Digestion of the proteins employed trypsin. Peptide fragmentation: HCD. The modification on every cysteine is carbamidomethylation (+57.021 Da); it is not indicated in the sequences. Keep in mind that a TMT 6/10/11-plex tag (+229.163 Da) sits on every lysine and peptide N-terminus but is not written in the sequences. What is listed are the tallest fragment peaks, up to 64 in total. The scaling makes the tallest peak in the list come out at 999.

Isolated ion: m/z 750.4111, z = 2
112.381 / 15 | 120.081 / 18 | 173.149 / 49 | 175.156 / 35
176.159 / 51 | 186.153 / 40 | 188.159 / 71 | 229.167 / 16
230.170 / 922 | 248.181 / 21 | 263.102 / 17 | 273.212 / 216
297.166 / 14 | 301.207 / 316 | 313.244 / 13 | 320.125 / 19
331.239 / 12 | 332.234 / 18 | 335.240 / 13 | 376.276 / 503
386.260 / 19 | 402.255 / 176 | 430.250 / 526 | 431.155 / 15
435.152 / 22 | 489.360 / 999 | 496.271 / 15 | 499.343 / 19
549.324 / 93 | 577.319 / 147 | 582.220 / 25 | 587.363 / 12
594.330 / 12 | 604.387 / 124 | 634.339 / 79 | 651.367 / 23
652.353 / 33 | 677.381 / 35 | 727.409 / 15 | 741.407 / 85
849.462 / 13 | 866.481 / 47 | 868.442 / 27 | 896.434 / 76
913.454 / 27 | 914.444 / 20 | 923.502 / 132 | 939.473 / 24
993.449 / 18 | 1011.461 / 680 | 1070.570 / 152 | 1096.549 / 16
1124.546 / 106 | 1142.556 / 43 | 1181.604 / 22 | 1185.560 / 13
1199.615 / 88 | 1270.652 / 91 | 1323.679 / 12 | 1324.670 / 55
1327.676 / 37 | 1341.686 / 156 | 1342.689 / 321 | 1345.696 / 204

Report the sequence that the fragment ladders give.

Neutral precursor mass: 1498.808 Da, from m/z 750.4111 at charge 2+.

y series, reading in from the C-terminus, initial value water plus a proton (19.018):
y1 376.276: +357.258 = K(+229.16)
y2 489.360: +113.084 = L/I
y3 604.387: +115.027 = D
y5 866.481: +262.094 = a gap that may be D + F, or M + M (this step gives no order)
y6 923.502: +57.021 = G
y7 1070.570: +147.068 = F
y8 1199.615: +129.045 = E
From the last y ion to the intact peptide (MH+): 300.20 = A with the terminal +229.16

b-ion ladder, read starting at the N-terminus, from a single proton (1.007):
b1 301.207: +300.200 = A with the terminal +229.16
b2 430.250: +129.043 = E
b3 577.319: +147.069 = F
b4 634.339: +57.020 = G
b6 896.434: +262.095 = a gap that may be D + F, or M + M (this step gives no order)
b7 1011.461: +115.027 = D
b8 1124.546: +113.085 = L/I
The last b ion falls 357.26 short of MH+ minus water, which corresponds to K(+229.16)

From these steps alone: AEFG<gap 262.095>DLK. Each L may be isoleucine.

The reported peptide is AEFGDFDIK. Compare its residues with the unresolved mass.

Gap 262.095 -> DF (262.095)
Peptide mass: 1498.807 Da (calculated).

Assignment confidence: confident
Fragment ions: y2 at 489.360, whole tag at 230.170, b7 at 1011.461, b2 at 430.250, y1 at 376.276, b1 at 301.207, a1 at 273.212, a2 at 402.255, y7 at 1070.570, b3 at 577.319, y6 at 923.502, y3 at 604.387, b8 at 1124.546, a3 at 549.324, y8 at 1199.615, prec-H2O^2 at 741.407, b4 at 634.339, b6 at 896.434, y5 at 866.481, a6 at 868.442, internal GDFD at 435.152, y8-H2O at 1181.604, internal FGD at 320.125, immonium F at 120.081, b7-H2O at 993.449, internal DF at 263.102, a8 at 1096.549, y5-NH3 at 849.462, y3-NH3 at 587.363